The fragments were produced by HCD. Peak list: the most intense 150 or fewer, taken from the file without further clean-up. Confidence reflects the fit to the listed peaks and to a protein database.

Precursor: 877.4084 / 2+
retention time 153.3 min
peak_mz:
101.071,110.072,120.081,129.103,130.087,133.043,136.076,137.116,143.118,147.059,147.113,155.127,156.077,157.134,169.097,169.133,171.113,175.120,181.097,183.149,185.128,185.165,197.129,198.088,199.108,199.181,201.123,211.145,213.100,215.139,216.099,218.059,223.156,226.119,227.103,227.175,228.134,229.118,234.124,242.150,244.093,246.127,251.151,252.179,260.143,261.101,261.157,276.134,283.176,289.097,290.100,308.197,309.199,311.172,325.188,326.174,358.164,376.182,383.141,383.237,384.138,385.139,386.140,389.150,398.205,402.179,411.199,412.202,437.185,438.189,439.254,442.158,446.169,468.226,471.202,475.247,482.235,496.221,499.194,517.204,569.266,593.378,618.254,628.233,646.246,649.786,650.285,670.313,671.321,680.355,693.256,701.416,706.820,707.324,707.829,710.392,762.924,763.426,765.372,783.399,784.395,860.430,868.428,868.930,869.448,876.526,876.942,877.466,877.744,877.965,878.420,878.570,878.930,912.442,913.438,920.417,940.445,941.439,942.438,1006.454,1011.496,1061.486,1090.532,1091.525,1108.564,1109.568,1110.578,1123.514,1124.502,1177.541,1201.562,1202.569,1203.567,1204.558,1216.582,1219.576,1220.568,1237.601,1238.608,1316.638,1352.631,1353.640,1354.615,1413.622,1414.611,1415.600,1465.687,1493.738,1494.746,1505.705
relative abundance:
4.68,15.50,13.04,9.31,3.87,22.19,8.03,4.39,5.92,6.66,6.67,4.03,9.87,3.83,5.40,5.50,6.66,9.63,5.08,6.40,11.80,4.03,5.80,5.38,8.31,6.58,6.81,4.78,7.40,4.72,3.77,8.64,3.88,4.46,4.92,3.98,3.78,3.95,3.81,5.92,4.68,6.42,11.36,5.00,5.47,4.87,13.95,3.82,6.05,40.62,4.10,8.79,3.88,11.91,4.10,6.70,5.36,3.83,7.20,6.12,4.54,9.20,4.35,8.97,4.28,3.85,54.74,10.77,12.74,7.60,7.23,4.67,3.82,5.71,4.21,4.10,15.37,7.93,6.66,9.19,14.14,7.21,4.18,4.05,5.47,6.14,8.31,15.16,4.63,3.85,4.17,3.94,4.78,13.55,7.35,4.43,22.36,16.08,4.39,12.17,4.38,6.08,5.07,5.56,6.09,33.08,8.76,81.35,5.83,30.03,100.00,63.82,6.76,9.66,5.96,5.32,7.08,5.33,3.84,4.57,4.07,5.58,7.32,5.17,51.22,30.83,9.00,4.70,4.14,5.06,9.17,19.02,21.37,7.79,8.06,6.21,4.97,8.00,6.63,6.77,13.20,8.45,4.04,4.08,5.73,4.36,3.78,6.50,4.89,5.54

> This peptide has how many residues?
17 residues in total.

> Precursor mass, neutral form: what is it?
Using (m/z − 1.00728) × 2, the mass is 1752.802 Da.

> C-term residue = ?
H (histidine).

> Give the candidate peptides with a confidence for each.
AGC(cam)LDEPVELTSAPTGH (high, 99%)

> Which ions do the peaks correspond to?
a2 at 101.071, H immonium at 110.072, C(cam) immonium at 133.043, y1 at 156.077, y2 at 213.100, a3 at 261.101, b3 at 289.097, b3+i at 290.100, int. C(cam)LD at 389.150, b4 at 402.179, y4 at 411.199, y4+i at 412.202, int. PVEL at 439.254, int. GC(cam)LD at 446.169, y5 at 482.235, b5-18 at 499.194, b5 at 517.204, y6 at 569.266, a6 at 618.254, b6-18 at 628.233, b6 at 646.246, y7 at 670.313, y7+i at 671.321, y8 at 783.399, y8+i at 784.395, y9 at 912.442, y9+i at 913.438, y11 at 1108.564, y11+i at 1109.568, y11+2i at 1110.578, y12 at 1237.601, y12+i at 1238.608, y13 at 1352.631, y13+i at 1353.640

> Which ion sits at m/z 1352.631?
The peak at m/z 1352.631 comes from y13, that is, the last 13 residues (DEPVELTSAPTGH), charge 1+.

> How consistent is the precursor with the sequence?
The theoretical value, m/z 877.4067, yields a relative error of +1.9 ppm.